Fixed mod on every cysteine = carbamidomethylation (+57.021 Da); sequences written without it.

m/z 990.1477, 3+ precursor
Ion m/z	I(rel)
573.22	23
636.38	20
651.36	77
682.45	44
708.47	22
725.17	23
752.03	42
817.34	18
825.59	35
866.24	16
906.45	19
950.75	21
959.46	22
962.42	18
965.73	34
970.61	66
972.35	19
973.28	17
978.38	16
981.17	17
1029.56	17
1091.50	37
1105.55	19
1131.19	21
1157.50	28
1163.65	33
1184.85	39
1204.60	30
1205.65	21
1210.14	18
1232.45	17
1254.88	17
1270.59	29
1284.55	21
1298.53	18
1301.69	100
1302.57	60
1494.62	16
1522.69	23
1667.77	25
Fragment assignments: 651.36 (y12²⁺), 708.47 (b13-H2O²⁺), 725.17 (y13²⁺), 752.03 (b14-H2O²⁺), 825.59 (b15-H2O²⁺), 906.45 (y16²⁺), 959.46 (y9-NH3), 970.61 (y17²⁺), 1029.56 (b10), 1091.50 (y10), 1105.55 (y20²⁺), 1157.50 (b11), 1184.85 (y22²⁺), 1204.60 (y11), 1205.65 (y11+i), 1210.14 (b22-H2O²⁺), 1254.88 (b23²⁺), 1270.59 (b12), 1284.55 (y12-NH3), 1301.69 (y12), 1302.57 (y12+i), 1667.77 (b15)
Peptide candidates:
  IMNELSANGVQIYSFPIDDETVAEANK (90%)
Calculated monoisotopic mass: 2967.4172 Da; Backbone bonds with an ion: 10 of 26; Neutral mass: 2967.421 Da; Residues the ladder does not order: I1-L5, S6-A7, N8-V10, Y13-S14, D18-A23, E24-K27

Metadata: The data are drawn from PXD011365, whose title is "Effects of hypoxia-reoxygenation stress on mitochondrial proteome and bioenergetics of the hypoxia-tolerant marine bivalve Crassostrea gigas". This one is from Magallana gigas. Sample conditions: material: gill mitochondria; extract: phosphoprotein-enriched mitochondrial proteins. The peptides come from proteins digested with trypsin. Low-resolution MS/MS; allow 0.5 m/z on fragment masses.